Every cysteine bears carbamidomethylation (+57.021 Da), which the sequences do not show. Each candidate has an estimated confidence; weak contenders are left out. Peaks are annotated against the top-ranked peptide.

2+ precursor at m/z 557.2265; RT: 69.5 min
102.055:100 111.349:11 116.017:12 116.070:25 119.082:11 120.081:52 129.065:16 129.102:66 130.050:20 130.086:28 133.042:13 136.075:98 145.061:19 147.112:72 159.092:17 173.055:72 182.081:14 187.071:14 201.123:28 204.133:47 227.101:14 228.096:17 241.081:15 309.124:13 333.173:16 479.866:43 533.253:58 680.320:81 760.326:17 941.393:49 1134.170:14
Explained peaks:
147.112,y1
204.133,y2
333.173,y3
533.253,y5
680.320,y6
941.393,y8
173.055,b1
129.102,y1-H2O
130.086,y1-NH3
145.061,a1
187.071,int EG
102.055,imm E
120.081,imm F
133.042,imm C(cam)
Best match: (+43.01)-ETCFAEEGK
Chance of being right: 99%
Mods: carbamylation on the N-terminus
Elemental formula: C45H68N12O19S
Intensity explained: 64%
From protein: Albumin (ALB, P02768)
Location: 589-597
Observed mass: 1112.438 Da

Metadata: Source species: Homo sapiens. The sample was digested using trypsin. Fragmentation was done with HCD.